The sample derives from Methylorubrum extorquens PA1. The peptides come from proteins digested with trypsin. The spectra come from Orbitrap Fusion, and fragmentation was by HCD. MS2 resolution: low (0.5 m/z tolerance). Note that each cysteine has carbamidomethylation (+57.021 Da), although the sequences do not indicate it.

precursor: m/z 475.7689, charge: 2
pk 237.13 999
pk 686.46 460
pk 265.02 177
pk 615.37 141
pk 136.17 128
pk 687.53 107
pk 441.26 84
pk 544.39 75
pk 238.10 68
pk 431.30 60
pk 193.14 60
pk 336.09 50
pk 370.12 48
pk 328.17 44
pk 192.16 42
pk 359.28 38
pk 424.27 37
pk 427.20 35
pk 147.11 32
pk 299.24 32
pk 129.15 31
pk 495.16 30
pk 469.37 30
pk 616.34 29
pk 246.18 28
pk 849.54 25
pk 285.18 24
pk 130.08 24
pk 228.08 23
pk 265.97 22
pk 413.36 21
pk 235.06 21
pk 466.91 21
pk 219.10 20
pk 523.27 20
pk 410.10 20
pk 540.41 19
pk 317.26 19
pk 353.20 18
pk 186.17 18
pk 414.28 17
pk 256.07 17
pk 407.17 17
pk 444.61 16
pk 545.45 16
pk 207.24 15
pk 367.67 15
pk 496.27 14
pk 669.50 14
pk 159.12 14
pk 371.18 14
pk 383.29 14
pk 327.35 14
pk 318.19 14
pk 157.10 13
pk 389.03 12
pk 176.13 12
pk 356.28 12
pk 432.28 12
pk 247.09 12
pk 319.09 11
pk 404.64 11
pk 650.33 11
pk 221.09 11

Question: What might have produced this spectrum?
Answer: TYAAINAVK
Reliability: almost certain

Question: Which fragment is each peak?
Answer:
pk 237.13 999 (a(2)+)
pk 686.46 460 (y(7)+)
pk 265.02 177 (b(2)+)
pk 615.37 141 (y(6)+)
pk 136.17 128 (imm Y)
pk 687.53 107 (y(7)+ isotope)
pk 441.26 84 (none)
pk 544.39 75 (y(5)+)
pk 238.10 68 (none)
pk 431.30 60 (y(4)+)
pk 193.14 60 (none)
pk 336.09 50 (b(3)+)
pk 370.12 48 (none)
pk 328.17 44 (none)
pk 192.16 42 (none)
pk 359.28 38 (none)
pk 424.27 37 (none)
pk 427.20 35 (none)
pk 147.11 32 (y(1)+)
pk 299.24 32 (y(3)-H2O+)
pk 129.15 31 (y(1)-H2O+)
pk 495.16 30 (none)
pk 469.37 30 (none)
pk 616.34 29 (none)
pk 246.18 28 (y(2)+)
pk 849.54 25 (y(8)+)
pk 285.18 24 (none)
pk 130.08 24 (none)
pk 228.08 23 (y(2)-H2O+)
pk 265.97 22 (none)
pk 413.36 21 (none)
pk 235.06 21 (none)
pk 466.91 21 (prec-H2O++)
pk 219.10 20 (none)
pk 523.27 20 (none)
pk 410.10 20 (none)
pk 540.41 19 (none)
pk 317.26 19 (none)
pk 353.20 18 (none)
pk 186.17 18 (none)
pk 414.28 17 (none)
pk 256.07 17 (none)
pk 407.17 17 (none)
pk 444.61 16 (none)
pk 545.45 16 (y(5)+ isotope)
pk 207.24 15 (none)
pk 367.67 15 (none)
pk 496.27 14 (none)
pk 669.50 14 (none)
pk 159.12 14 (none)
pk 371.18 14 (none)
pk 383.29 14 (none)
pk 327.35 14 (none)
pk 318.19 14 (none)
pk 157.10 13 (none)
pk 389.03 12 (none)
pk 176.13 12 (none)
pk 356.28 12 (none)
pk 432.28 12 (y(4)+ isotope)
pk 247.09 12 (none)
pk 319.09 11 (none)
pk 404.64 11 (none)
pk 650.33 11 (none)
pk 221.09 11 (none)

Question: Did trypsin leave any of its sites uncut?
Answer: No, none.

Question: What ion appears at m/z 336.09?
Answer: m/z 336.09 represents b(3)+, namely the first 3 residues (TYA), charge 1+.

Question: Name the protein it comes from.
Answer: Thioredoxin domain-containing protein (TK0001_2558, A0A2N9APU6), residues 168 to 176 (other genes whose proteins hold it: 1).

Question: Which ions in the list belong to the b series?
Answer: b2 and b3.